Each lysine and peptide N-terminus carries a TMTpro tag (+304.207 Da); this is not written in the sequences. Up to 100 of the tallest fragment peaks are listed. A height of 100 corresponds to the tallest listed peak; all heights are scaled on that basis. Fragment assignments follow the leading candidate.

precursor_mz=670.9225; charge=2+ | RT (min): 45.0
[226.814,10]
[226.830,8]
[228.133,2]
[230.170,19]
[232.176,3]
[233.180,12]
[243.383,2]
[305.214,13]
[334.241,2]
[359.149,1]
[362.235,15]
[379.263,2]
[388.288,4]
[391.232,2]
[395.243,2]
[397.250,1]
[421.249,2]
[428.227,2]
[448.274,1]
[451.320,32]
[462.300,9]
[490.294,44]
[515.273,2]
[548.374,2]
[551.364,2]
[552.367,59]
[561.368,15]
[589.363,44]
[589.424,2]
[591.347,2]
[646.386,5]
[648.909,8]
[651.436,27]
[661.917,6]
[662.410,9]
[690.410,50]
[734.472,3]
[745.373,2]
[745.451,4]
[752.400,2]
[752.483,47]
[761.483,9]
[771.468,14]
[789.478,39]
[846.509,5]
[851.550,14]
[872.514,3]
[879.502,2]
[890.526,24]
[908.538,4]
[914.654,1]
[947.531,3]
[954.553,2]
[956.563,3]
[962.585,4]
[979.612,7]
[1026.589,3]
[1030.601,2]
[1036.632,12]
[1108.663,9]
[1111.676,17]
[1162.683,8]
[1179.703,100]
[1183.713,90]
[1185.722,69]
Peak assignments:
- 451.320: y1 +K
- 552.367: y2 +T
- 651.436: y3 +V
- 752.483: y4 +T
- 851.550: y5 +V
- 979.612: y6 +Q
- 362.235: b1 +G
- 490.294: b2 +Q
- 589.363: b3 +V
- 690.410: b4 +T
- 789.478: b5 +V
- 890.526: b6 +T
- 734.472: y4-H2O
- 962.585: y6-NH3
- 771.468: b5-H2O
- 872.514: b6-H2O
- 334.241: a1
- 462.300: a2
- 561.368: a3
- 761.483: a5
- 661.917: precursor-H2O++
- 662.410: precursor-NH3++
- 228.133: int(QV)
- 305.214: tag ion
Sequence: GQVTVTK, near certain, 99%
Mods: only the fixed ones | Monoisotopic mass: 1339.8320 Da | Precursor mass error: -1.2 ppm | Intensity explained: 53% | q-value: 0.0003 | Precursor neutral mass: 1339.830 Da | Residues whose order the peaks leave open: none

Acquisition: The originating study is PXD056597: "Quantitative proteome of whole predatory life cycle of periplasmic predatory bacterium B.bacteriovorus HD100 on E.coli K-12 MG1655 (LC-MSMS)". The sample comes from Bdellovibrio bacteriovorus HD100. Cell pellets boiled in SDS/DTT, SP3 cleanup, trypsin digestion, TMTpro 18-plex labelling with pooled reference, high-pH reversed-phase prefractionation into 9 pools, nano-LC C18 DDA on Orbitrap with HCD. Sample details: strain: HD100 and K-12 MG1655; material: cell pellet; genotype: wild type; medium: Ca/HEPES buffer. Cleaved with trypsin. Data acquired on Orbitrap Fusion Lumos.